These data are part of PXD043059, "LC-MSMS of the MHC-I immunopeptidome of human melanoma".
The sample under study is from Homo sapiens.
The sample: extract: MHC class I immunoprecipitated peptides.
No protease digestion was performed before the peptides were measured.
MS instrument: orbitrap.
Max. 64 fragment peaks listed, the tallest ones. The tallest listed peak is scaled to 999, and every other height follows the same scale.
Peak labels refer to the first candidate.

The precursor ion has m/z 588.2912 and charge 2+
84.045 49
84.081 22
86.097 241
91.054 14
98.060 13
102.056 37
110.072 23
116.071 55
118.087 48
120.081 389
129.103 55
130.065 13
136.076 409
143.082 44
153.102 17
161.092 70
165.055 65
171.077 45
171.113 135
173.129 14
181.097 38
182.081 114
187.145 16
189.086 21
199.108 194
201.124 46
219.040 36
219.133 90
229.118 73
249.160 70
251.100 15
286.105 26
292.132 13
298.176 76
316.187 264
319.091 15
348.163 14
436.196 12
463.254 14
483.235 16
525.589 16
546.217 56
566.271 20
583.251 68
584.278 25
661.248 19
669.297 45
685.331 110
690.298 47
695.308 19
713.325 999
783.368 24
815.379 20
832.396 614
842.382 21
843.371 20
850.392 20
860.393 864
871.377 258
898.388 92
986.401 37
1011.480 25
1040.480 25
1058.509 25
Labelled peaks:
m/z 118.087: y1
m/z 219.133: y2
m/z 316.187: y3
m/z 463.254: y4
m/z 483.235: b3
m/z 584.278: b4
m/z 713.325: b5
m/z 860.393: b6
m/z 201.124: y2-18
m/z 298.176: y3-18
m/z 566.271: b4-18
m/z 695.308: b5-18
m/z 348.163: b5-18^2+
m/z 842.382: b6-18
m/z 843.371: b6-17
m/z 1040.480: b8-18
m/z 685.331: a5
m/z 832.396: a6
m/z 171.113: internal-PT-28
m/z 181.097: internal-PT-18
m/z 199.108: internal-PT
m/z 84.045: E-18 immonium
m/z 102.056: E immonium
m/z 120.081: F immonium
m/z 136.076: Y immonium
Leading candidate: RYYTEFPTV
P(correct): 99%
Formula: C56H78N12O16 | Precursor mass error: +1.7 ppm | Share of listed intensity explained: 71% | Bonds covered: 6 of 8 | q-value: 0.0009 | Protein match: Histone acetyltransferase type B catalytic subunit (HAT1, O14929) | Position in protein: 262-270 | Species: Homo sapiens | Precursor neutral mass: 1174.568 Da